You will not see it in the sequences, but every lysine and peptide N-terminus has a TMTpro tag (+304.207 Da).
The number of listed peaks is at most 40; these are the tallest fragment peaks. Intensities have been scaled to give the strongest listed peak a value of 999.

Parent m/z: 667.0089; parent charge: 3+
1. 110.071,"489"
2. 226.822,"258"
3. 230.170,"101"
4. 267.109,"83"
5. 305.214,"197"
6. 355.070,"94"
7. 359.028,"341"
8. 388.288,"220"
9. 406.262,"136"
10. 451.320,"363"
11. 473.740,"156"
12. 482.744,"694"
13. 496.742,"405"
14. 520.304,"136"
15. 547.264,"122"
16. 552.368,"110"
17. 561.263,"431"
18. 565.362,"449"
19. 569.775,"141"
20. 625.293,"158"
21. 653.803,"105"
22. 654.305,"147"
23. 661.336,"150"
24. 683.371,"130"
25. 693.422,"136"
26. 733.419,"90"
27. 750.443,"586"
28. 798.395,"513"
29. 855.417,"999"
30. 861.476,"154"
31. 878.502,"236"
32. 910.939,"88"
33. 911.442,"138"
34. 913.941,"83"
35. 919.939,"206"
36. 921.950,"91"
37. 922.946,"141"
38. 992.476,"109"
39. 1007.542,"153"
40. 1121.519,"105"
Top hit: TNYDGHEQGQNK
Reliability: secure, 99%
Elemental formula: C72[13C]14H133N21[15N]4O29
Theoretical neutral mass: 1998.0052 Da
Bond coverage: 11 of 11
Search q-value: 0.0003
Source protein: Outer membrane protein beta-barrel domain-containing protein (Bd0387, Q6MQS3)
Residues: 44-55
Protein's organism: Bdellovibrio bacteriovorus
Residues the ladder does not order: none
Ions assigned: y1+ = 451.320 | y2+ = 565.362 | y3+ = 693.422 | y4+ = 750.443 | y5+ = 878.502 | y6+ = 1007.542 | b1+ = 406.262 | b2+ = 520.304 | b3+ = 683.371 | b4+ = 798.395 | b5+ = 855.417 | b6+ = 992.476 | b6++ = 496.742 | b7+ = 1121.519 | b7++ = 561.263 | b8++ = 625.293 | b9++ = 653.803 | y4-NH3+ = 733.419 | y5-NH3+ = 861.476 | parent-NH3+++ = 661.336 | int. HE = 267.109 | immonium H = 110.071 | cleaved tag = 305.214 | b9++ 13C = 654.305

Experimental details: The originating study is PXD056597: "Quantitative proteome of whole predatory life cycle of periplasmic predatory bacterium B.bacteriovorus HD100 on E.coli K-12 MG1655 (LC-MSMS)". The analysed material came from Bdellovibrio bacteriovorus HD100. Sample details: strain: HD100 and K-12 MG1655; material: cell pellet; genotype: wild type; medium: Ca/HEPES buffer. The protease here was trypsin. MS used: Orbitrap Fusion Lumos.